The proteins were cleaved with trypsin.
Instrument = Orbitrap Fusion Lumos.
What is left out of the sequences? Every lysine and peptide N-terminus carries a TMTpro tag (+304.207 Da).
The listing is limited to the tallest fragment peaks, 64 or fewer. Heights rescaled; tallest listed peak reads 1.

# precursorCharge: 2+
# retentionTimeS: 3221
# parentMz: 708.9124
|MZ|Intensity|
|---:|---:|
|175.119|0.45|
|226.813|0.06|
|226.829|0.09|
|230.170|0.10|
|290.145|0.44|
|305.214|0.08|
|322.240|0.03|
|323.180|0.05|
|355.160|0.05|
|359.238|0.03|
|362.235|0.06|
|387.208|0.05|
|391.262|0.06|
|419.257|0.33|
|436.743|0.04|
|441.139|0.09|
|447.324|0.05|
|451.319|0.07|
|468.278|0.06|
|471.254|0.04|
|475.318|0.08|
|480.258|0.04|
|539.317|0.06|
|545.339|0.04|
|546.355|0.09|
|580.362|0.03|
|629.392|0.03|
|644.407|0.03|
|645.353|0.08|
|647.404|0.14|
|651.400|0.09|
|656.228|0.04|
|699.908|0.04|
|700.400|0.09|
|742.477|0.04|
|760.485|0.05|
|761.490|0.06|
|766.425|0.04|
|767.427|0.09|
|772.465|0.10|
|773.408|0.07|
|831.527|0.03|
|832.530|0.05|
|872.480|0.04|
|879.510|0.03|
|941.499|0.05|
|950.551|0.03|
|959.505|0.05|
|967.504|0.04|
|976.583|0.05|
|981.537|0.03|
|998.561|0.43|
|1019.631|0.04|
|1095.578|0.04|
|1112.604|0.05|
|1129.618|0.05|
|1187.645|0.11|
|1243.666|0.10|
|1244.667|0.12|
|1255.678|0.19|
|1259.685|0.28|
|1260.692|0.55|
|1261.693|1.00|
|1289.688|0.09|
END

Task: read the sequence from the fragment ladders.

A precursor at m/z 708.9124 with charge 2+ means a neutral mass of 1415.810 Da.

Start at 19.018 (water plus a proton) and follow the y series from the C-terminus:
y1 175.119: +156.101 = R
y3 359.238: +184.119 = possibly A + L/I
y5 545.339: +186.101 = possibly S + V
y6 644.407: +99.068 = V
y7 772.465: +128.058 = Q
y9 998.561: +226.096 = possibly E + P
MH+ minus the last y ion: 418.26 = N with the terminal +304.21

b ladder, starting at 1.007 for a proton, read from the N-terminus:
b1 419.257: +418.250 = N with the terminal +304.21
b3 645.353: +226.096 = possibly E + P
b4 773.408: +128.055 = Q
b5 872.480: +99.072 = V
b6 959.505: +87.025 = S
b8 1129.618: +170.113 = possibly A + V, or G + L/I
Gap between the last b ion and the whole peptide (MH+, less water): 269.19 = possibly L/I + R

The complement of y 359.238 lies 99.08 from b 959.505: V
The complement of y 359.238 lies 71.03 from b 1129.618: A
The complement of y 175.119 lies 113.09 from b 1129.618: L/I

Sequence with mass gaps: N<226.096>QVSVALR. L stands for leucine or isoleucine, which have the same mass.

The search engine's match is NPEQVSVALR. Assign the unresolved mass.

226.096 = PE (calculated 226.095)
The whole peptide comes to 1415.806 Da, against 1415.810 measured.

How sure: 99%
What each peak is: [(175.119, "y1"), (305.214, "whole tag"), (355.160, "int. PEQ"), (359.238, "y3"), (391.262, "a1"), (419.257, "b1"), (545.339, "y5"), (644.407, "y6"), (645.353, "b3"), (699.908, "p-H2O++"), (700.400, "p-NH3++"), (772.465, "y7"), (773.408, "b4"), (872.480, "b5"), (941.499, "b6-H2O"), (959.505, "b6"), (981.537, "y9-NH3"), (998.561, "y9"), (1129.618, "b8")]